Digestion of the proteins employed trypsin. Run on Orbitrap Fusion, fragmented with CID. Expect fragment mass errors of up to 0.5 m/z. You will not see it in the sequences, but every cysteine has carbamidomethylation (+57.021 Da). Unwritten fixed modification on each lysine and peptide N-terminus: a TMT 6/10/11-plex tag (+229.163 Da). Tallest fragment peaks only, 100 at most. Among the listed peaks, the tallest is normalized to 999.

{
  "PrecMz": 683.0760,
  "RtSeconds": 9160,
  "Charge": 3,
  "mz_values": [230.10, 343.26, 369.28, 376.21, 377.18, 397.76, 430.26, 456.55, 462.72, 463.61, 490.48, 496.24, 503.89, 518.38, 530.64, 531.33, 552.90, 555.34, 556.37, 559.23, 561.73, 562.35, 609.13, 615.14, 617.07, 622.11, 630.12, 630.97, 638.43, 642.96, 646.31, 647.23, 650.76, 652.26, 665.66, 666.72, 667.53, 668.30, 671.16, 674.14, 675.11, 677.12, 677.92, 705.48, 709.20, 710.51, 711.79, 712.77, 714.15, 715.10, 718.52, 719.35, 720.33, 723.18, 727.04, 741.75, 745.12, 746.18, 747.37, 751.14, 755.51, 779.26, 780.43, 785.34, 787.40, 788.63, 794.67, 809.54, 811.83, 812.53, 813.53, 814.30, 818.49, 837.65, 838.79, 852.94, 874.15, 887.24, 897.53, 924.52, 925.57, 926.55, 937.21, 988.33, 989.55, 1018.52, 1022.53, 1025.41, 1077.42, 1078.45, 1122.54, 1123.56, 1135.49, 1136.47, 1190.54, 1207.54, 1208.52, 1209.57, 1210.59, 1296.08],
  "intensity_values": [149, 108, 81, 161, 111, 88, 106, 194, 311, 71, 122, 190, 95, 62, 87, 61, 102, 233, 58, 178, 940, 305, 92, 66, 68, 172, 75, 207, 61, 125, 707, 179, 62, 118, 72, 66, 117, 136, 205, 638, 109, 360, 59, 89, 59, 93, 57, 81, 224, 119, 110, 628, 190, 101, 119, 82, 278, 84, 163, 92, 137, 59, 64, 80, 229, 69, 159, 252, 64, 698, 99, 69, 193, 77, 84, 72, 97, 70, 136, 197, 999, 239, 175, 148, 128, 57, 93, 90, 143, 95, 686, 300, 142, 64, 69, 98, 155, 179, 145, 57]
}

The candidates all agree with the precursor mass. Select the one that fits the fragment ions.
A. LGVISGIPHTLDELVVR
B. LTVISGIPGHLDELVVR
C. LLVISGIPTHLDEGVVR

Option C: LLVISGIPTHLDEGVVR.

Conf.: confident
Labelled peaks: 343.26 [b1]; 430.26 [y4]; 462.72 [y8^2]; 555.34 [b3]; 556.37 [b3+i]; 559.23 [y5]; 561.73 [y10^2]; 630.97 [b10^2]; 674.14 [y6]; 675.11 [y6+i]; 677.12 [prec-H2O^3]; 745.12 [b12^2]; 747.37 [y14^2]; 755.51 [b5]; 787.40 [y7]; 809.54 [b13^2]; 812.53 [b6]; 813.53 [b6+i]; 852.94 [y16^2]; 924.52 [y8]; 925.57 [b7]; 926.55 [b7+i]; 937.21 [b16^2]; 1025.41 [y9]; 1122.54 [y10]; 1123.56 [y10+i]